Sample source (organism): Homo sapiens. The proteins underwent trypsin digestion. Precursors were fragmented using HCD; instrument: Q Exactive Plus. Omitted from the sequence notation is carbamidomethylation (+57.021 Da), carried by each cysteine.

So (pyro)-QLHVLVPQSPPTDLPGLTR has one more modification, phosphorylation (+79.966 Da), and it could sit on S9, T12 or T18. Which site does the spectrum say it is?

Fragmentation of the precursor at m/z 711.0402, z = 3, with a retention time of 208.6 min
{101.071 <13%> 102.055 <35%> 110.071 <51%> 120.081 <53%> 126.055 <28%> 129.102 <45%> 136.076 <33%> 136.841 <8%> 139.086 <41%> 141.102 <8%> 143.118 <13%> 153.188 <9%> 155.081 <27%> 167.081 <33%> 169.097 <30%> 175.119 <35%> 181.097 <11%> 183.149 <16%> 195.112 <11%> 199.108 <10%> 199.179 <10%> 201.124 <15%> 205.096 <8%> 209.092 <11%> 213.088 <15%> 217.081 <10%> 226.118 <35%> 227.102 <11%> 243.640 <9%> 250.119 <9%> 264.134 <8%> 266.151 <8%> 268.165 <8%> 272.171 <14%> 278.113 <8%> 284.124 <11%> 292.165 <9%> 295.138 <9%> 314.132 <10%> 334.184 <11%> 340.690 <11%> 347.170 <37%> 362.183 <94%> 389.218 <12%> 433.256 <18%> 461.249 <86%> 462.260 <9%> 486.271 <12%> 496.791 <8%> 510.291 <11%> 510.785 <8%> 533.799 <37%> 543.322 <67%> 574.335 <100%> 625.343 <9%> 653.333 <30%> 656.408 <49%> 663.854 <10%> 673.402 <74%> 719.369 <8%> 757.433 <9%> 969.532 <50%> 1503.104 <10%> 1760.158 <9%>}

The modification is on S9: (pyro)-QLHVLVPQS(ph)PPTDLPGLTR. There is a fit between y(10)^2 at 533.799 and y(9) at 969.532 and S9, and none between y(10)^2 at 533.799 and y(9) at 969.532 and T12. y(5) at 543.322, y(6) at 656.408 and y(9) at 969.532 can be matched with the modification on S9, but not with it on T18.

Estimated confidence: secure
Labelled peaks: 574.34 -> b(5), 362.18 -> b(3), 461.25 -> b(4), 673.40 -> b(6), 543.32 -> y(5), 110.07 -> imm H, 969.53 -> y(9), 656.41 -> y(6), 533.80 -> y(10)^2, 175.12 -> y(1), 226.12 -> int. PQ, 155.08 -> int. PG, 433.26 -> a(4), 101.07 -> imm Q, 195.11 -> int. PP, 334.18 -> a(3), 181.10 -> int. PT-18, 314.13 -> int. PTD, 199.11 -> int. PT, 217.08 -> int. TD, 268.17 -> int. LPG